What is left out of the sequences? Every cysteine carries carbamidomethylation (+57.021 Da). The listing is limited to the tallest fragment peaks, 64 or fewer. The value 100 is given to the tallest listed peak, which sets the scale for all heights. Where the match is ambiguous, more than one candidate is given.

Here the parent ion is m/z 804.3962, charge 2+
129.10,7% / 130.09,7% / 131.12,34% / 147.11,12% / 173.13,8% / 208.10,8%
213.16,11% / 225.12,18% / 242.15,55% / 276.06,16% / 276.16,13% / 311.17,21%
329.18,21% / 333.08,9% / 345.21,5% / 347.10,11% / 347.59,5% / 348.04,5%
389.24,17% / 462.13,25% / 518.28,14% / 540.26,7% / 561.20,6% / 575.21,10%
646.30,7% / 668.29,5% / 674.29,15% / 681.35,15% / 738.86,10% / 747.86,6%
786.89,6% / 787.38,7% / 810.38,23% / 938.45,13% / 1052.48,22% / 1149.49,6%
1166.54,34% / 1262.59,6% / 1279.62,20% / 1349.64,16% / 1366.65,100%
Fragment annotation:
- 129.10: y1-H2O
- 130.09: y1-NH3
- 147.11: y1
- 225.12: b2-NH3
- 242.15: b2
- 276.16: y2
- 311.17: b3-H2O
- 329.18: b3
- 389.24: y3
- 518.28: y4
- 681.35: y5
- 738.86: y12-H2O^2
- 747.86: y12^2
- 810.38: y6
- 938.45: y7
- 1052.48: y8
- 1166.54: y9
- 1262.59: y10-NH3
- 1279.62: y10
- 1349.64: y11-NH3
- 1366.65: y11
Sequence: IQSLNNQEYELEK
How sure: 0.99
Not ruled out: -
Modified residues: none
Intensity explained: 68%
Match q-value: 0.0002
Source protein: DNA, SC020 (AO090020000042, Q2U576)
Organism: Aspergillus oryzae
Order not fixed by the main ion series: none

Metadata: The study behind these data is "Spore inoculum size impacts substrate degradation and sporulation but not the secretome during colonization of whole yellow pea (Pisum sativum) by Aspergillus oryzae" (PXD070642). Organisms in this study: Lathyrus oleraceus and Aspergillus oryzae RIB40. Sample conditions: material: aqueous extract of colonized pea; time: 7 days; medium: whole yellow pea (solid-state fermentation). The sample was digested using trypsin. Recorded on Orbitrap Exploris 480.